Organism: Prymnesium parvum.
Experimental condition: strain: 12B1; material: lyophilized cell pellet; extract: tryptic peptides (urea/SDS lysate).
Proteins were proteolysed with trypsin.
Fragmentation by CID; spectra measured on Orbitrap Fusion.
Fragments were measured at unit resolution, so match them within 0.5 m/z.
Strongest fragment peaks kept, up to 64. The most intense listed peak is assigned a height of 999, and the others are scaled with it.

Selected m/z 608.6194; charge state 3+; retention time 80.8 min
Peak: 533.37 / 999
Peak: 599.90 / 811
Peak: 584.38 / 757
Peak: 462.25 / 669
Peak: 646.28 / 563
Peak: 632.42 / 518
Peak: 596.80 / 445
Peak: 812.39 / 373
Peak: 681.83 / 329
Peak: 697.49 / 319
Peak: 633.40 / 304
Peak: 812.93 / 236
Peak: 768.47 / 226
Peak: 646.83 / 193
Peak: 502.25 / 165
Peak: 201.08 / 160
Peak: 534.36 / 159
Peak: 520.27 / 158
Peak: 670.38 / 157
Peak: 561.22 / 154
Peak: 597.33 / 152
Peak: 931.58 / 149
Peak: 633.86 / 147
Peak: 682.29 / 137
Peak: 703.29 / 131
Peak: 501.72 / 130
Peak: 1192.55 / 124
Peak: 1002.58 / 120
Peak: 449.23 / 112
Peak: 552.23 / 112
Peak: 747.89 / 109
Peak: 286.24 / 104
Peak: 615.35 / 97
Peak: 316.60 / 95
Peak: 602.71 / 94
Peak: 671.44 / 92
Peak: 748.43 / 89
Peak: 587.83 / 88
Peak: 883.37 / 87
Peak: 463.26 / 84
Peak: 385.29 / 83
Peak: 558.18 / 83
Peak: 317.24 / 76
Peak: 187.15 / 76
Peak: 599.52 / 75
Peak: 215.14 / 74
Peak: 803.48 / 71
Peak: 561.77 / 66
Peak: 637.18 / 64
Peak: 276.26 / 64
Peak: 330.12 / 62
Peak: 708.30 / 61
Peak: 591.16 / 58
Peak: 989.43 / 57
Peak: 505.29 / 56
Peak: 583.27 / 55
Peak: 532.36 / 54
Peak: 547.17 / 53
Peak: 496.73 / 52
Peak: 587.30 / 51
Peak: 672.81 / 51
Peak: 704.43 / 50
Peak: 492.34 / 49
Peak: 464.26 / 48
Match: AEEDLYRDEAVAWTR
Probability: 99%
Modifications: none; Calculated mass: 1822.8486 Da; Matched intensity: 51%; Bonds covered: 9 of 14; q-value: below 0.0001; Protein match: Calmodulin (AB1Y20_001329, A0AB34KD48); Protein's organism: Prymnesium parvum
Assigned peaks: 533.37 y4, 462.25 y3, 646.28 b11^2, 632.42 y5, 596.80 b10^2, 812.39 y13^2, 681.83 b12^2, 201.08 b2, 534.36 y4 M+1, 561.22 b9^2, 633.86 y10^2, 703.29 y6 or b6-H2O, 1192.55 b10, 552.23 y9^2 or b9-H2O^2, 747.89 y12^2, 615.35 y5-NH3, 316.60 y5^2, 602.71 prec-H2O^3, 587.83 b10-H2O^2, 463.26 y3 M+1, 558.18 b5, 803.48 y13-H2O^2, 276.26 y2, 330.12 b3, 496.73 b8^2, 672.81 b12-H2O^2